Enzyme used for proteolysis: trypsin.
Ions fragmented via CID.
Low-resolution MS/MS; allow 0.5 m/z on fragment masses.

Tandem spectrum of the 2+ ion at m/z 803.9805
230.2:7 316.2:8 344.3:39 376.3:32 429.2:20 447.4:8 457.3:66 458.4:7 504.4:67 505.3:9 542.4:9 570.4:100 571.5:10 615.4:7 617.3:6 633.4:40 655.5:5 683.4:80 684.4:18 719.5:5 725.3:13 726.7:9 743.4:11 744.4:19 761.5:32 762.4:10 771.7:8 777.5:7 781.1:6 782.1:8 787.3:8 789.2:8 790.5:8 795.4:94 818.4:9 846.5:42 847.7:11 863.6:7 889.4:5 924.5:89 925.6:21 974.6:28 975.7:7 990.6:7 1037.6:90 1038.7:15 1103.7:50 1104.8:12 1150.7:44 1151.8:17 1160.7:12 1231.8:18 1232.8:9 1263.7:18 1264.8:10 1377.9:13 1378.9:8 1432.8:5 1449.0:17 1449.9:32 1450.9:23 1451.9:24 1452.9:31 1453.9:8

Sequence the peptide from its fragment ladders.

For the precursor at m/z 803.9805 in charge state 2+, the neutral mass is 1605.946 Da.

The y ions, taken from the C-terminus, build up from water plus a proton (19.018):
y1 376.3: +357.3 = K(+229.16)
y2 447.4: +71.1 = A
y3 504.4: +57.0 = G
y4 633.4: +129.0 = E
y5 761.5: +128.1 = Q
y6 924.5: +163.0 = Y
y7 1037.6: +113.1 = L/I
y8 1150.7: +113.1 = L/I
y9 1263.7: +113.0 = L/I
Intact peptide (MH+) less the final y ion: 343.3 = N with the terminal +229.16

Reading the b ions from the N-terminus, with a proton (1.007) as the start:
b1 344.3: +343.3 = N with the terminal +229.16
b2 457.3: +113.0 = L/I
b3 570.4: +113.1 = L/I
b4 683.4: +113.0 = L/I
b5 846.5: +163.1 = Y
b6 974.6: +128.1 = Q
b7 1103.7: +129.1 = E
b8 1160.7: +57.0 = G
b9 1231.8: +71.1 = A
From the end of the b ladder to the whole peptide (MH+, less water): 357.1 = K(+229.16)

The peptide (+229.16)-NLLLYQEGAK(+229.16) is the match, with a theoretical mass of 1605.950 Da. The steps do not tell L from I, so the letters chosen there are not shown by the ladders.

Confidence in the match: near certain, 99%
Peak labels:
570.4: b3
795.4: precursor-H2O^2+
1037.6: y7
924.5: y6
683.4: b4
504.4: y3
457.3: b2
1103.7: b7
1150.7: y8
846.5: b5
633.4: y4
344.3: b1
761.5: y5
376.3: y1
974.6: b6
925.6: y6 M+1
429.2: a2 or y2-H2O
744.4: y5-NH3
684.4: b4 M+1
1263.7: y9
1231.8: b9
1151.8: y8 M+1
1038.7: y7 M+1
1160.7: b8
1104.8: b7 M+1
743.4: y5-H2O
1264.8: y9 M+1
762.4: y5 M+1
571.5: b3 M+1
505.3: y3 M+1
1232.8: b9 M+1
542.4: a3
447.4: y2
316.2: a1
975.7: b6 M+1
458.4: b2 M+1
615.4: y4-H2O
655.5: a4